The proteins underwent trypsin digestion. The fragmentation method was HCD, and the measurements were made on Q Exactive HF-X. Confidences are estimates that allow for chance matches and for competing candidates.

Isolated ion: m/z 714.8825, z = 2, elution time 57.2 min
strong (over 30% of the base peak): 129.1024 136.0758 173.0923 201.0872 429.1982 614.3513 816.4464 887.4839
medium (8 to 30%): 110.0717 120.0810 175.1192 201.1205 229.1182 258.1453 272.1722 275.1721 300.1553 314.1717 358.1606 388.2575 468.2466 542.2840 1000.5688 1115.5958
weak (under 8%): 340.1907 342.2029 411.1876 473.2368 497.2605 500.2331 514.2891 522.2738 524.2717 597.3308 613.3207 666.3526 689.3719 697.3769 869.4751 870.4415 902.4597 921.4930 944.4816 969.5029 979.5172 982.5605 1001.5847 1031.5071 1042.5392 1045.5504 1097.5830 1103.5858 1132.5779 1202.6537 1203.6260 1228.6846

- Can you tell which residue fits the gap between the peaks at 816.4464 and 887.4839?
  The separation is 71.0375, consistent with alanine (A) at residue mass 71.0371.

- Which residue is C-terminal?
  Lysine, i.e. K.

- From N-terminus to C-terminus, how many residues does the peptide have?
  13 residues long.

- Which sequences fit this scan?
  AELDIATTPELQK (0.99)

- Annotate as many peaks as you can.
  y2 (275.1721) | y3 (388.2575) | y5 (614.3513) | y7 (816.4464) | y8 (887.4839) | y9 (1000.5688) | y10 (1115.5958) | y11 (1228.6846) | b2 (201.0872) | b3 (314.1717) | b4 (429.1982) | b5 (542.2840) | b6 (613.3207) | y1-H2O (129.1024) | y2-NH3 (258.1453) | y5-NH3 (597.3308) | y8-H2O (869.4751) | y9-H2O (982.5605) | y10-H2O (1097.5830) | b4-H2O (411.1876) | b5-H2O (524.2717) | a2 (173.0923) | a5 (514.2891) | internal-LD (229.1182) | internal-DIA (300.1553) | internal-LDI (342.2029) | internal-ELD (358.1606) | internal-PELQ (468.2466)

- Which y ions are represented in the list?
  y2, y3, y5, y7, y8, y9, y10 and y11.

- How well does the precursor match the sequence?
  -0.2 ppm, based on a calculated m/z of 714.8827.

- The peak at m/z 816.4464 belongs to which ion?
  Ion y7 is the peak at m/z 816.4464: the last 7 residues (TTPELQK), charge 1+.